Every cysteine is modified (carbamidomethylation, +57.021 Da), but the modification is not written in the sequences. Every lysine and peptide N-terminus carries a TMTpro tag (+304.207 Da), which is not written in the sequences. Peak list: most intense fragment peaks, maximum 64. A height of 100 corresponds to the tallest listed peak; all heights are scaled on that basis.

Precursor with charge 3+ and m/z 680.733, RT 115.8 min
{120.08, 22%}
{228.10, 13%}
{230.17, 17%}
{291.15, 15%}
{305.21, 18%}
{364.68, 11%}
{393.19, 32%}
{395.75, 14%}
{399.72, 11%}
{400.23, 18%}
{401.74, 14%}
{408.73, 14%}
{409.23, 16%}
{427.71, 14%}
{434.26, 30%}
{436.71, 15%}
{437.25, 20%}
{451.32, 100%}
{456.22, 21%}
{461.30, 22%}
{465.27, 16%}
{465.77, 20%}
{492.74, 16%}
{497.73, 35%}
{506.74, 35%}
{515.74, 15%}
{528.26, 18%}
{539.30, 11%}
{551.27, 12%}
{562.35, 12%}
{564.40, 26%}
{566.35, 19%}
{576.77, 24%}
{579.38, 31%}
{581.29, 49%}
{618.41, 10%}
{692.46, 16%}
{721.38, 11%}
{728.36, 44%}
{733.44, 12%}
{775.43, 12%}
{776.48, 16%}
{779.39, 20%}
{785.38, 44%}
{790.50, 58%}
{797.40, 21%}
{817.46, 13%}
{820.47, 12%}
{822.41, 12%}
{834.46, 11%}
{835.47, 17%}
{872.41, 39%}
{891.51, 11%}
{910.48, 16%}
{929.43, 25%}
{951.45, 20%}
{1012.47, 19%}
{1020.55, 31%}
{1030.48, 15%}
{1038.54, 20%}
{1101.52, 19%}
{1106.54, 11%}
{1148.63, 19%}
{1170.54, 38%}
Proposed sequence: EFESLQVLPEIK
Estimated confidence: 0.99
Molecular formula: C82[13C]14H156N16[15N]4O27
Theoretical neutral mass: 2039.1800 Da
Matched intensity: 25%
Protein: Chromodomain-helicase-DNA-binding protein 6 (CHD6, Q8TD26)
Species: Homo sapiens
Precursor neutral mass: 2039.177 Da
Stretches of unproven order: F2-S4, V7-L8, P9-E10
Fragment ions:
451.32,y1 +K
564.40,y2 +I
790.50,y4 +PE
395.75,y4++
434.26,b1 +E
797.40,b4 +FES
910.48,b5 +L
1038.54,b6 +Q
779.39,b4-H2O
120.08,imm F
305.21,tag ion

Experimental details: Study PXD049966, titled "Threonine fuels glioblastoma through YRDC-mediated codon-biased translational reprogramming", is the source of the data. The biological material was derived from Homo sapiens. Sample conditions: strain: GSC456; material: glioblastoma stem cells; health: glioblastoma; fraction: 04. Digestion of the proteins employed trypsin. Data were collected with HCD fragmentation on Orbitrap Fusion Lumos.